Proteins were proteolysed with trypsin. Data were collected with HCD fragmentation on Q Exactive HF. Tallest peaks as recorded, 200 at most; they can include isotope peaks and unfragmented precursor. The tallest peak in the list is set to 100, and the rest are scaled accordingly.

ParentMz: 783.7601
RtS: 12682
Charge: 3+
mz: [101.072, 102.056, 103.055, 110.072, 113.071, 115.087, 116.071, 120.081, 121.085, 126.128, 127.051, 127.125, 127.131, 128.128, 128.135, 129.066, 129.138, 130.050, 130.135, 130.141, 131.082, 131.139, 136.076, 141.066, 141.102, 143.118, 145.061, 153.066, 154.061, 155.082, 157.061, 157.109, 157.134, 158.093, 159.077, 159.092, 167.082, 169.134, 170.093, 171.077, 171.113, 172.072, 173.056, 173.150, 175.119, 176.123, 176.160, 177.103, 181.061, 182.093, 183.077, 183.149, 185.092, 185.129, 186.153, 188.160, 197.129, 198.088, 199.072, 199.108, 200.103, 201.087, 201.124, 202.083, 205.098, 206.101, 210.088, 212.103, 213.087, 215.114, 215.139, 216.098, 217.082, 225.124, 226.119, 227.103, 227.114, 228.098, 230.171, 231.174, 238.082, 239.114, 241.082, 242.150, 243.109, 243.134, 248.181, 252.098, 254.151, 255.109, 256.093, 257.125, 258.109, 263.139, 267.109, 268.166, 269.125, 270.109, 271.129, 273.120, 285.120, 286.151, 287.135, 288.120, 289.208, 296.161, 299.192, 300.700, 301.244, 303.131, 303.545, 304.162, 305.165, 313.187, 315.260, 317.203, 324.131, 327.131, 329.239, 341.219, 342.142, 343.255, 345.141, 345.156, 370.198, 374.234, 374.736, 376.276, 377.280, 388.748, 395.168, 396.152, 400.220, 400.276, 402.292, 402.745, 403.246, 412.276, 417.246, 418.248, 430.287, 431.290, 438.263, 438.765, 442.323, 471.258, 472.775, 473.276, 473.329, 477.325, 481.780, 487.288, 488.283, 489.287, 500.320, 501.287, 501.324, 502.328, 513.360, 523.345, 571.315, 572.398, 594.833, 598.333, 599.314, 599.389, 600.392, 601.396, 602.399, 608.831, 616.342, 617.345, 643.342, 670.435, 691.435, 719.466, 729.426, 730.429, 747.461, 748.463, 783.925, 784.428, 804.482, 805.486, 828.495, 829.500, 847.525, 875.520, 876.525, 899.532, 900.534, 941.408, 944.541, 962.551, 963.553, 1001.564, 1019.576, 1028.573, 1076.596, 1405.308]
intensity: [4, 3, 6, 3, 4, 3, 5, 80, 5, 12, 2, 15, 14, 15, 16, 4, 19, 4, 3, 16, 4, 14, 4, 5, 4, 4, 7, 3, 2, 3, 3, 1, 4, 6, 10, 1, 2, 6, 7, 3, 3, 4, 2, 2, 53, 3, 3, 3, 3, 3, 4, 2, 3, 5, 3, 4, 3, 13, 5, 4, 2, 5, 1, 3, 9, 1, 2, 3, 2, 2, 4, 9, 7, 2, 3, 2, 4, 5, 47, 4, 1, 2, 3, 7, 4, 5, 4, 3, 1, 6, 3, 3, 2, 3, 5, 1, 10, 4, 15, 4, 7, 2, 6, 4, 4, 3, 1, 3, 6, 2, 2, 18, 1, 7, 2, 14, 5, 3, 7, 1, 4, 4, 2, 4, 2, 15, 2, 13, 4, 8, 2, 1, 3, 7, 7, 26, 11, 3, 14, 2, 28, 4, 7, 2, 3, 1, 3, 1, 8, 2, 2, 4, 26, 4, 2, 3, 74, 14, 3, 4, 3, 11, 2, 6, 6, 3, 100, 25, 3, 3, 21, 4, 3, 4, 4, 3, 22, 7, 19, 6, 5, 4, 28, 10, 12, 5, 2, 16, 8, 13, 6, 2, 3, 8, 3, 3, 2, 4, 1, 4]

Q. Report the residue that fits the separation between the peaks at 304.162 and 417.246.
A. Spacing 113.084 -> leucine or isoleucine (L/I), residue mass 113.084.

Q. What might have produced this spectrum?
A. [TMT6plex]-SIAVFGASGGTGSEAVLQALER
Match probability: 99%

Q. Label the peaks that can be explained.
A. 175.119 -> y1 | 304.162 -> y2 | 417.246 -> y3 | 488.283 -> y4 | 616.342 -> y5 | 729.426 -> y6 | 828.495 -> y7 | 899.532 -> y8 | 1028.573 -> y9 | 317.203 -> b1 | 430.287 -> b2 | 501.324 -> b3 | 600.392 -> b4 | 747.461 -> b5 | 804.482 -> b6 | 875.520 -> b7 | 962.551 -> b8 | 1019.576 -> b9 | 1076.596 -> b10 | 157.109 -> y1-H2O | 158.093 -> y1-NH3 | 286.151 -> y2-H2O | 287.135 -> y2-NH3 | 400.220 -> y3-NH3 | 471.258 -> y4-NH3 | 598.333 -> y5-H2O | 599.314 -> y5-NH3 | 412.276 -> b2-H2O | 944.541 -> b8-H2O | 1001.564 -> b9-H2O | 289.208 -> a1 | 402.292 -> a2 | 473.329 -> a3 | 572.398 -> a4 | 719.466 -> a5 | 847.525 -> a7 | 127.051 -> internal-SG-H2O | 129.066 -> internal-GA | 131.082 -> internal-AS-CO | 141.066 -> internal-AS-H2O | 143.118 -> internal-AV-CO | 145.061 -> internal-SG | 157.134 -> internal-IA-CO | 159.077 -> internal-AS | 171.113 -> internal-AV | 177.103 -> internal-FG-CO | 183.077 -> internal-EA-H2O | 185.129 -> internal-IA | 198.088 -> internal-GAS-H2O | 199.072 -> internal-SE-H2O | 200.103 -> internal-QA | 201.087 -> internal-EA | 202.083 -> internal-SGG | 205.098 -> internal-FG | 215.139 -> internal-LE-CO | 216.098 -> internal-GAS | 217.082 -> internal-SE | 225.124 -> internal-LE-H2O | 242.150 -> internal-LQ | 243.134 -> internal-LE | 270.109 -> internal-SEA-H2O | 273.120 -> internal-GASG | 288.120 -> internal-SEA | 303.131 -> internal-SGGT | 313.187 -> internal-LQA | 341.219 -> internal-VLQ | 345.141 -> internal-GSEA | 101.072 -> Imm-Q | 102.056 -> Imm-E | 120.081 -> Imm-F | 230.171 -> whole tag | 126.128 -> reporter | 127.125 -> reporter | 127.131 -> reporter | 128.128 -> reporter | 128.135 -> reporter | 129.138 -> reporter | 130.135 -> reporter | 130.141 -> reporter | 131.139 -> reporter | 121.085 -> Imm-F+i | 176.123 -> y1+i | 206.101 -> internal-FG+i | 231.174 -> whole tag+i | 305.165 -> y2+i | 418.248 -> y3+i | 431.290 -> b2+i | 489.287 -> y4+i | 502.328 -> b3+i | 601.396 -> b4+i | 602.399 -> b4+2i | 617.345 -> y5+i | 730.429 -> y6+i | 748.463 -> b5+i | 805.486 -> b6+i | 829.500 -> y7+i | 876.525 -> b7+i | 900.534 -> y8+i | 963.553 -> b8+i

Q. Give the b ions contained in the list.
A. b1, b2, b3, b4, b5, b6, b7, b8, b9 and b10.